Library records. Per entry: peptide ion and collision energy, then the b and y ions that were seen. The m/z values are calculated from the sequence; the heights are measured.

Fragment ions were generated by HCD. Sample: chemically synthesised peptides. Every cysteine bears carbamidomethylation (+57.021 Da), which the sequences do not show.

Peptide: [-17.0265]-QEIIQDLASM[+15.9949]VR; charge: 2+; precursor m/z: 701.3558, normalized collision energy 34
1048.546 = 11 y_9
935.461 = 80 y_8
823.420 = 2 b_7
807.403 = 100 y_7
710.336 = 19 b_6
692.376 = 52 y_6
595.309 = 6 b_5
579.292 = 79 y_5
524.776 = 1 y_9^2
508.255 = 60 y_4
467.250 = 44 b_4
421.223 = 12 y_3
404.205 = 2 y_7^2
354.166 = 74 b_3
274.187 = 18 y_2
241.082 = 7 b_2
175.119 = 23 y_1

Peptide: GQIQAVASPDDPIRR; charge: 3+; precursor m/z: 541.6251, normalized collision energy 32
1026.533 = 3 y_9
955.496 = 2 y_8
868.464 = 3 y_7
719.394 = 62 y_13^2
662.852 = 78 y_12^2
656.384 = 10 y_5
598.823 = 100 y_11^2
563.304 = 48 y_10^2
541.357 = 53 y_4
513.770 = 40 y_9^2
498.267 = 2 b_5
478.251 = 15 y_8^2
434.735 = 12 y_7^2
427.230 = 1 b_4
328.696 = 14 y_5^2
299.171 = 18 b_3
271.182 = 28 y_4^2
186.087 = 81 b_2
175.119 = 14 y_1

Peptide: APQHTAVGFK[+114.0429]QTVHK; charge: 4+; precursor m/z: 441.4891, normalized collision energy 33
1228.680 = 10 y_10
1058.574 = 42 y_8
1001.553 = 11 y_7
854.484 = 44 y_6
762.389 = 10 b_8
733.897 = 27 y_12^2
705.368 = 13 b_7
665.367 = 12 y_11^2
614.844 = 16 y_10^2
612.346 = 72 y_5
606.299 = 12 b_6
579.325 = 45 y_9^2
564.637 = 27 y_14^3
535.262 = 65 b_5
529.791 = 68 y_8^2
501.280 = 64 y_7^2
484.288 = 58 y_4
455.233 = 8 b_9^2
434.215 = 8 b_4
427.746 = 28 y_6^2
383.240 = 27 y_3
297.156 = 7 b_3
284.172 = 100 y_2
268.135 = 38 b_5^2
169.097 = 14 b_2
147.113 = 82 y_1

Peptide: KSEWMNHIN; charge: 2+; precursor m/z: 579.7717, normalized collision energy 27
1030.441 = 31 y_8
1026.483 = 4 b_8
943.409 = 9 y_7
913.398 = 54 b_7
814.366 = 12 y_6
776.340 = 10 b_6
662.297 = 5 b_5
628.287 = 5 y_5
531.256 = 3 b_4
513.745 = 69 b_8^2
497.247 = 9 y_4
457.203 = 100 b_7^2
383.204 = 10 y_3
345.177 = 5 b_3
246.145 = 15 y_2
216.134 = 5 b_2
133.061 = 14 y_1

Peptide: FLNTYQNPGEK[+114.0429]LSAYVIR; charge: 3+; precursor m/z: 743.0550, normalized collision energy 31
1460.786 = 15 y_12
1346.743 = 39 y_11
1249.690 = 7 y_10
1063.626 = 18 y_8
984.003 = 25 y_16^2
926.981 = 16 y_15^2
876.457 = 19 y_14^2
821.488 = 39 y_7
794.926 = 7 y_13^2
730.896 = 19 y_12^2
708.404 = 59 y_6
673.875 = 100 y_11^2
625.349 = 5 y_10^2
621.372 = 14 y_5
550.335 = 16 y_4
532.317 = 7 y_8^2
387.271 = 8 y_3
375.203 = 10 b_3
288.203 = 8 y_2
261.160 = 43 b_2
175.119 = 20 y_1

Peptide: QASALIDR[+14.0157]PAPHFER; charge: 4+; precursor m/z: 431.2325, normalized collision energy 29
853.432 = 9 y_7
761.910 = 8 y_13^2
756.379 = 2 y_6
718.394 = 18 y_12^2
685.342 = 14 y_5
682.875 = 67 y_11^2
626.333 = 100 y_10^2
588.289 = 26 y_4
569.791 = 43 y_9^2
516.604 = 3 b_14^3
512.278 = 28 y_8^2
508.276 = 16 y_13^3
479.265 = 34 y_12^3
455.586 = 93 y_11^3
451.230 = 65 y_3
417.891 = 49 y_10^3
380.197 = 8 y_9^3
343.174 = 16 y_5^2
341.854 = 15 y_8^3
304.162 = 9 y_2
294.648 = 6 y_4^2
226.119 = 2 y_3^2
200.103 = 2 b_2
175.119 = 13 y_1

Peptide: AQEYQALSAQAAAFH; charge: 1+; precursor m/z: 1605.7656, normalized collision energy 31
1303.628 = 15 b_13
1277.627 = 13 y_12
1232.591 = 22 b_12
1161.553 = 46 b_11
1090.516 = 22 b_10
986.505 = 43 y_10
962.458 = 37 b_9
915.468 = 53 y_9
891.421 = 31 b_8
804.389 = 66 b_7
802.384 = 100 y_8
715.352 = 70 y_7
691.305 = 77 b_6
644.315 = 44 y_6
620.267 = 41 b_5
516.257 = 59 y_5
492.209 = 57 b_4
445.219 = 43 y_4
374.182 = 35 y_3
329.146 = 39 b_3
303.145 = 69 y_2
200.103 = 31 b_2
156.077 = 64 y_1

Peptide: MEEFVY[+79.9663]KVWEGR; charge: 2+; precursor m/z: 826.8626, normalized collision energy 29
1421.585 = 6 b_10
1392.635 = 9 y_10
1263.592 = 35 y_9
1116.524 = 48 y_8
1106.463 = 29 b_8
1017.455 = 100 y_7
879.299 = 6 b_6
774.426 = 35 y_6
761.342 = 21 y_11^2
696.821 = 52 y_10^2
646.331 = 33 y_5
636.270 = 7 b_5
632.300 = 70 y_9^2
558.766 = 18 y_8^2
547.262 = 64 y_4
537.201 = 20 b_4
390.133 = 49 b_3
361.183 = 24 y_3
261.090 = 39 b_2
232.140 = 44 y_2
175.119 = 18 y_1